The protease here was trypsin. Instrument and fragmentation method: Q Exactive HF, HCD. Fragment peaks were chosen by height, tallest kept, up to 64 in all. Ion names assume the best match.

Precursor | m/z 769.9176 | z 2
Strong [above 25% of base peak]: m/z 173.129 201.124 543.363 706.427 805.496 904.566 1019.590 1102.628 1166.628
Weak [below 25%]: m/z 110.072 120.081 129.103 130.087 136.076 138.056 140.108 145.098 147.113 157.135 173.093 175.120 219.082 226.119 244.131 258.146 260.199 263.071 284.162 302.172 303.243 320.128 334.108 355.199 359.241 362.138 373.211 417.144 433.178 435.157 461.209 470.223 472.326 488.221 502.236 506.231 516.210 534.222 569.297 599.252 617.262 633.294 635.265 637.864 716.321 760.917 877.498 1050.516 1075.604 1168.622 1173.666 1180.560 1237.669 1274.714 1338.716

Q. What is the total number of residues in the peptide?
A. The peptide is 13 residues long.

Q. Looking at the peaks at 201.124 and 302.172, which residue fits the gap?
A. The gap is 101.048, which matches threonine (T), residue mass 101.048.

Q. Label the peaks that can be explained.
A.
805.496 → y6
706.427 → y5
173.129 → a2
1019.590 → y8
201.124 → b2
543.363 → y4
904.566 → y7
1102.628 → y9-CH4SO
1166.628 → y9
175.120 → y1
1274.714 → y11-CH4SO
435.157 → internal-TAM[Oxidation]D
1173.666 → y10-CH4SO
1338.716 → y11
472.326 → y3
355.199 → b4-H2O
284.162 → b3-H2O
263.071 → internal-M[Oxidation]D
359.241 → y2
1237.669 → y10
302.172 → b3
362.138 → internal-M[Oxidation]DV
334.108 → internal-AM[Oxidation]D
136.076 → immonium Y
173.093 → internal-TA
320.128 → internal-TAM[Oxidation]
617.262 → b6-H2O
373.211 → b4
145.098 → internal-TA-CO
502.236 → b5-H2O
760.917 → p-H2O++
433.178 → internal-AM[Oxidation]DV
219.082 → internal-AM[Oxidation]
461.209 → internal-M[Oxidation]DVV

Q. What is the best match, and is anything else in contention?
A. TVTAM[Oxidation]DVVYALK[Propionyl]R
P(correct): 90%
Alternatives: none found